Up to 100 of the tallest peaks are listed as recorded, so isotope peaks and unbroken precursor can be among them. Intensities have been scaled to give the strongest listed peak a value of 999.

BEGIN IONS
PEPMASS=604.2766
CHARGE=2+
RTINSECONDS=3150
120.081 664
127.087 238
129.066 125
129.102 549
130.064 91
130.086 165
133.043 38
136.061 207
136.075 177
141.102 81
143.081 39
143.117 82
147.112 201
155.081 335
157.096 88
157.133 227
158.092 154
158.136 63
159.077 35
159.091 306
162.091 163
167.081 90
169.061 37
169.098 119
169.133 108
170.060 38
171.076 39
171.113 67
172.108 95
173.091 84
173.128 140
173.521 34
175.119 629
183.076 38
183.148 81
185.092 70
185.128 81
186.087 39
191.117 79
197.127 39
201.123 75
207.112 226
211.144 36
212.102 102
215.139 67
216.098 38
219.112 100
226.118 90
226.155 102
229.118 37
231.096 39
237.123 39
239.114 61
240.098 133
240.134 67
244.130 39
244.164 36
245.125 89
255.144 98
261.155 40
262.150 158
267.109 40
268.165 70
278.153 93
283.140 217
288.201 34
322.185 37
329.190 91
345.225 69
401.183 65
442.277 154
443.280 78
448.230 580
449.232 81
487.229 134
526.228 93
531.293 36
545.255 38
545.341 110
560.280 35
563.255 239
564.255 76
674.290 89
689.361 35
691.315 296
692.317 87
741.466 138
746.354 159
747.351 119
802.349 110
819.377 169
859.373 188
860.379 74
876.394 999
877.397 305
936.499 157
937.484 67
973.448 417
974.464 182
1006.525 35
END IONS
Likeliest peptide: FSPGQQDWSR, probability 99%
Monoisotopic mass: 1206.5418 Da; Precursor error: -2.6 ppm; Intensity explained: 54%; Backbone bonds with an ion: 8 of 9; Source protein: 182 kDa tankyrase-1-binding protein (TNKS1BP1, Q9C0C2); Location: 1102-1111; Protein's organism: Homo sapiens; Observed mass: 1206.539 Da; Residues whose order the peaks leave open: F1-S2
Assigned peaks: 876.394 is y7 | 120.081 is Imm-F | 175.119 is y1 | 448.230 is y3 | 973.448 is y8 | 155.081 is int. PG | 159.091 is Imm-W | 877.397 is y7 iso1 | 691.315 is y5 | 563.255 is y4 | 127.087 is int. PG-CO | 207.112 is a2 | 283.140 is int. PGQ | 859.373 is y7-NH3 | 819.377 is y6 | 262.150 is y2 | 158.092 is y1-NH3 | 487.229 is y8++ | 802.349 is y6-NH3 | 526.228 is int. PGQQD | 167.081 is int. SP-H2O | 245.125 is y2-NH3 | 674.290 is y5-NH3 | 157.096 is int. SP-CO | 692.317 is y5 iso1 | 449.232 is y3 iso1 | 564.255 is y4 iso1 | 860.379 is y7-NH3 iso1 | 185.092 is int. SP | 401.183 is y6-H2O++ | 186.087 is int. GQ

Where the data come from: The sample was prepared from Homo sapiens. Conditions of this sample: strain: primary fibroblasts; material: cell pellet; genotype: wild type; time: 0 days of labeling; growth state: confluent quiescent. How were the ions fragmented? By HCD.